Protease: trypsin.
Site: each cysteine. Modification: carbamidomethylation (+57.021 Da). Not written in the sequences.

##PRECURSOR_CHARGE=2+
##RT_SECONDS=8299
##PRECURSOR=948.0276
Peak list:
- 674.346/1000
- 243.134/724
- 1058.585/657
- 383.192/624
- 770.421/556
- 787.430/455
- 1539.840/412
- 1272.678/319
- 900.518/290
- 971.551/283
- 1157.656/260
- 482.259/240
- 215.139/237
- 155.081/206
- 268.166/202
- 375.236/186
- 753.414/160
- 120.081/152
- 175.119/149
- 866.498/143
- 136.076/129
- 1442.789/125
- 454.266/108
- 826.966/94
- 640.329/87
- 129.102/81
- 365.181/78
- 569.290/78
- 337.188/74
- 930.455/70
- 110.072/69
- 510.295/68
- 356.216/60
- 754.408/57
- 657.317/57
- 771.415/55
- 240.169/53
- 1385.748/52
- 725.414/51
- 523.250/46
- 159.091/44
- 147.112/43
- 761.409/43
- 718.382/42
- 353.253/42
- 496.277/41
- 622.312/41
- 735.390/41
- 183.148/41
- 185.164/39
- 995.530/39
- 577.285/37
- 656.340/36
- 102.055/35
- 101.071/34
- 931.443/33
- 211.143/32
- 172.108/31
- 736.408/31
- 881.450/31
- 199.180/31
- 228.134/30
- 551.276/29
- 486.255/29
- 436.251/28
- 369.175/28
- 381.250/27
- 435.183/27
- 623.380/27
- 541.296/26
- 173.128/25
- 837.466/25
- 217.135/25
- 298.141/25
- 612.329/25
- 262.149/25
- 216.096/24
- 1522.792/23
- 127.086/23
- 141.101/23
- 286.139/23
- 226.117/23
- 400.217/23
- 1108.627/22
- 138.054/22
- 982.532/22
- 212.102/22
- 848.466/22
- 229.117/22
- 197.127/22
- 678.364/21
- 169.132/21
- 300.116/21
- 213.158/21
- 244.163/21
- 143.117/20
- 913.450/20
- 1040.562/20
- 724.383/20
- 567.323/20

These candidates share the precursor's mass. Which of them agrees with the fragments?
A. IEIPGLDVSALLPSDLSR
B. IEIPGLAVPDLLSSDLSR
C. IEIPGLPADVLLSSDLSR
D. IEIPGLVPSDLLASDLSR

A

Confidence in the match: 0.99
What each peak is: 674.346 is y6, 243.134 is b2, 1058.585 is y10, 383.192 is int PGLD, 770.421 is y15++, 787.430 is y7, 1539.840 is y15, 1272.678 is y12, 900.518 is y8, 971.551 is y9, 1157.656 is y11, 482.259 is int PGLDV, 215.139 is a2, 155.081 is int PG, 268.166 is int IPG, 375.236 is y3, 175.119 is y1, 1442.789 is y14, 826.966 is y16++, 569.290 is int PGLDVS, 510.295 is b5, 356.216 is b3, 657.317 is y6-NH3, 1385.748 is y13, 761.409 is y15-H2O++, 183.148 is int IP-CO, 995.530 is b10, 577.285 is y5, 656.340 is y6-H2O, 102.055 is imm(E), 211.143 is int IP, 381.250 is int IPGL, 623.380 is b6, 837.466 is b8, 262.149 is y2, 1522.792 is y15-NH3, 127.086 is int PG-CO, 286.139 is int GLD, 1108.627 is b11, 229.117 is int LD, 1040.562 is y10-H2O